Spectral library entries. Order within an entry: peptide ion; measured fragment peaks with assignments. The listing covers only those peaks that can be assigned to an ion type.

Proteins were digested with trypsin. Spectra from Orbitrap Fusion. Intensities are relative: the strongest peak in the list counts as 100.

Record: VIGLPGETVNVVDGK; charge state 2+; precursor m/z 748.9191
129.102 | 12 y1-H2O
147.112 | 4 y1
171.113 | 4 int(IG)
185.164 | 24 a2
204.134 | 4 y2
213.159 | 21 b2
270.181 | 68 b3
284.198 | 5 int(IGL)
355.270 | 29 a4
383.265 | 7 b4
557.791 | 36 y11++
631.343 | 10 y6
831.455 | 5 y8
1017.518 | 7 y10
1096.571 | 4 y11-H2O
1097.553 | 4 y11-NH3
1114.572 | 100 y11
1284.672 | 7 y13
Est. probability: 99%

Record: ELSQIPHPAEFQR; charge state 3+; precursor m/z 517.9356
175.118 | 8 y1
215.138 | 19 a2
316.658 | 8 y5-H2O++
374.192 | 13 y6++
442.722 | 20 y7++
491.249 | 35 y8++
547.790 | 18 y9++
561.274 | 62 y4-H2O
603.308 | 13 y10-NH3++
632.311 | 100 y5-H2O
655.336 | 23 y11++
747.378 | 73 y6
981.489 | 23 y8
Est. probability: 99%

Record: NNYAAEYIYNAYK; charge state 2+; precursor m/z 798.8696
136.075 | 50 immonium Y
147.113 | 14 y1
212.066 | 37 b2-NH3
229.093 | 100 b2
278.113 | 10 int(NY)
310.176 | 15 y2
349.151 | 17 int(NYA)
375.130 | 29 b3-NH3
381.214 | 13 y3
392.157 | 88 b3
446.168 | 19 b4-NH3
463.194 | 22 b4
495.258 | 24 y4
658.321 | 51 y5
771.405 | 33 y6
934.468 | 56 y7
1063.511 | 48 y8
1134.547 | 91 y9
1205.583 | 79 y10
1368.648 | 30 y11
Est. probability: 99%